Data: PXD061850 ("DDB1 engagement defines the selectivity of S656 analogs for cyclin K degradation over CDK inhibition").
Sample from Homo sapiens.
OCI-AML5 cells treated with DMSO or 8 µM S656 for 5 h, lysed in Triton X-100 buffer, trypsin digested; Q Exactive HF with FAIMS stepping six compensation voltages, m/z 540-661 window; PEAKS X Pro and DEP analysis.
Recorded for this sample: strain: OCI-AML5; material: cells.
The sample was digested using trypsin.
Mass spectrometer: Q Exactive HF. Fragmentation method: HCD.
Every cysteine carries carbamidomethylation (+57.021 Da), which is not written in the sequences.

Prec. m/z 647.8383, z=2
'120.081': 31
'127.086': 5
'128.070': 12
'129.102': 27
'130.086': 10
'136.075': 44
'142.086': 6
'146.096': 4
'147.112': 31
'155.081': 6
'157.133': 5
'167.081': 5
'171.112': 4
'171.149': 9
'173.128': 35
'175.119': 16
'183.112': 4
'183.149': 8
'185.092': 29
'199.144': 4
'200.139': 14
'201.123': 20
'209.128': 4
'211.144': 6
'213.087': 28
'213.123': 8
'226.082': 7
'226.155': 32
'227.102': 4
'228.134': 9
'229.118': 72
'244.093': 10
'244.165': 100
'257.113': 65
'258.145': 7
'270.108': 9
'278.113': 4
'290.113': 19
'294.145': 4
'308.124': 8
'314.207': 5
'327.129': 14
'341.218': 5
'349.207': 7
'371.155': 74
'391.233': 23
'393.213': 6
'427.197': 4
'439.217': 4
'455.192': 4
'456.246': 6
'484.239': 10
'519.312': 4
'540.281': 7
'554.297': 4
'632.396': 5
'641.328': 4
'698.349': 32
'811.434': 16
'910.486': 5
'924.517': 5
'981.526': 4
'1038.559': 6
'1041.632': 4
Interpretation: (+26)-TENLLGSYFPK
Posterior probability: 90%
Other candidates: none
Modified residues: an acetaldehyde adduct on the N-terminus | Calculated monoisotopic mass: 1293.6605 Da | Protein match: Proteasome activator complex subunit 1 (PSME1, Q06323) | Location: 25-35
Ion assignments: 244.165 y2; 371.155 b3; 229.118 a2; 257.113 b2; 136.075 imm(Y); 698.349 y6; 226.155 y2-H2O; 147.112 y1; 120.081 imm(F); 129.102 y1-H2O; 391.233 y3; 290.113 int. GSY-H2O; 811.434 y7; 200.139 int. NL-CO; 128.070 b1; 484.239 b4; 244.093 int. EN; 130.086 y1-NH3; 228.134 int. NL; 308.124 int. GSY; 226.082 int. EN-H2O; 258.145 int. LGS; 456.246 a4; 1038.559 y9; 924.517 y8; 341.218 int. NLL; 455.192 int. GSYF; 641.328 y5; 554.297 y4; 171.112 int. LG